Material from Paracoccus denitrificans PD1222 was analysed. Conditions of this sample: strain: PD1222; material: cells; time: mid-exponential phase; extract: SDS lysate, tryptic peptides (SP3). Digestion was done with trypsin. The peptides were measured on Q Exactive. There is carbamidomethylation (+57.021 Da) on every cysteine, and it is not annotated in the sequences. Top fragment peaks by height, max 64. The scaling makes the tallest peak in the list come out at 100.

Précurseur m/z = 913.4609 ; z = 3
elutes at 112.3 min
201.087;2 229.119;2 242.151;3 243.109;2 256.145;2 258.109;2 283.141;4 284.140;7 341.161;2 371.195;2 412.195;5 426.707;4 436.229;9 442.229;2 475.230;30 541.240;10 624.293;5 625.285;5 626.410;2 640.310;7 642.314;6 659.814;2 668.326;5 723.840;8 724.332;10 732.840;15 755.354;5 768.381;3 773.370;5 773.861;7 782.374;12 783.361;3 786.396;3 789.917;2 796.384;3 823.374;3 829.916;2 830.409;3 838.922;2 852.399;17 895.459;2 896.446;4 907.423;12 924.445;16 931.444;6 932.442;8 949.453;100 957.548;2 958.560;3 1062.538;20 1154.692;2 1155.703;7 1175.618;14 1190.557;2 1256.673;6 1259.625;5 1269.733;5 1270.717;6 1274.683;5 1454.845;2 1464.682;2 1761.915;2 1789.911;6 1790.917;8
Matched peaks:
436.229	y3
755.354	y6
852.399	y7
426.707	y7 2+
949.453	y8
475.230	y8 2+
1062.538	y9
1175.618	y10
1274.683	y11
243.109	b2
642.314	b5
796.384	b7
924.445	b8
668.326	b12 2+
1464.682	b13
732.840	b13 2+
782.374	b14 2+
838.922	b15 2+
1789.911	b16
895.459	b16 2+
931.444	y8-H2O
932.442	y8-NH3
1256.673	y11-H2O
624.293	b5-H2O
625.285	b5-NH3
907.423	b8-NH3
1190.557	b10-NH3
659.814	b12-NH3 2+
723.840	b13-H2O 2+
724.332	b13-NH3 2+
773.370	b14-H2O 2+
773.861	b14-NH3 2+
829.916	b15-H2O 2+
830.409	b15-NH3 2+
896.446	a8
1761.915	a16
201.087	AE internal
229.119	EV internal
256.145	PW-CO internal
258.109	GAE internal
283.141	PGQ internal
284.140	PW internal
341.161	PWG internal
412.195	QPW internal
541.240	PWGAE internal
640.310	PWGAEV internal
1790.917	b16 13C
Possible peptides:
1. QNGWRPGQPWGAEVILPPGFDFNR [almost certain]
Elemental formula: C127H180N36O33 | Calculated monoisotopic mass: 2737.3514 Da | Intensity explained: 89% | Cleavages seen: 12 of 23 | Protein's organism: Paracoccus denitrificans | Precursor neutral mass: 2737.361 Da | Order not shown by the fragments: Q1-N2, G3-R5, P6-G7, P9-A12, G19-D21, F22-R24